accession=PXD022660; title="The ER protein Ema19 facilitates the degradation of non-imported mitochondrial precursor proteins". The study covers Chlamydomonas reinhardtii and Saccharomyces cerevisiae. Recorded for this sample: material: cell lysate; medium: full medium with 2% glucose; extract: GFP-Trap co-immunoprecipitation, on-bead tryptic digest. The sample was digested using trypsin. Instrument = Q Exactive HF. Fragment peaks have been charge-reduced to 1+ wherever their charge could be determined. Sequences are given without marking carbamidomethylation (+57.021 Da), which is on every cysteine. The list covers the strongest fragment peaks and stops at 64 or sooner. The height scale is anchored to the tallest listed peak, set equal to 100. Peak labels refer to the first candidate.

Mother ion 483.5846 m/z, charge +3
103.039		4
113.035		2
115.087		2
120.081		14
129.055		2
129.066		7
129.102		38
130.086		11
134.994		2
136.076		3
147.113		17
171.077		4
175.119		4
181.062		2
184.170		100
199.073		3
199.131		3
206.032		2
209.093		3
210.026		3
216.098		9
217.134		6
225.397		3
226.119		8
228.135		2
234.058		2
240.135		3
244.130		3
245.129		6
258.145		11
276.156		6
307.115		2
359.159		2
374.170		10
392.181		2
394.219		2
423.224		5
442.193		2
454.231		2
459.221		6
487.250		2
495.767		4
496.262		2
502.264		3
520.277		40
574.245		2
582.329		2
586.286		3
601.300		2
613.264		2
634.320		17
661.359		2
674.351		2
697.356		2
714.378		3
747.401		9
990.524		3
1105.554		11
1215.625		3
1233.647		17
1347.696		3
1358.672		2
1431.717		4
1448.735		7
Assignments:
120.081 → Imm-F
129.102 → y1-H2O
130.086 → y1-NH3
147.113 → y1
199.073 → b2-NH3
216.098 → b2
217.134 → internal PF-CO
228.135 → internal LN
244.130 → internal KD
245.129 → internal PF
258.145 → y2-H2O
276.156 → y2
359.159 → internal KDD
374.170 → internal PFE
423.224 → y3
442.193 → b4-NH3
459.221 → b4
487.250 → y8-NH3 2+
495.767 → y8 2+
502.264 → y4-H2O
520.277 → y4
574.245 → b5
634.320 → y5
674.351 → y11 2+
747.401 → y6
990.524 → y8
1105.554 → y9
1233.647 → y10
1347.696 → y11
1448.735 → precursor
Candidate peptides:
1. TNKDDKLNPFEK, 0.99
Modified residues: none | Molecular formula: C63H101N17O22 | Theoretical neutral mass: 1447.7307 Da | Mass error: +0.9 ppm | Bond coverage: 11 of 11 | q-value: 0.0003 | Taxon: Saccharomyces cerevisiae | Observed mass: 1447.732 Da | Order taken from the database: none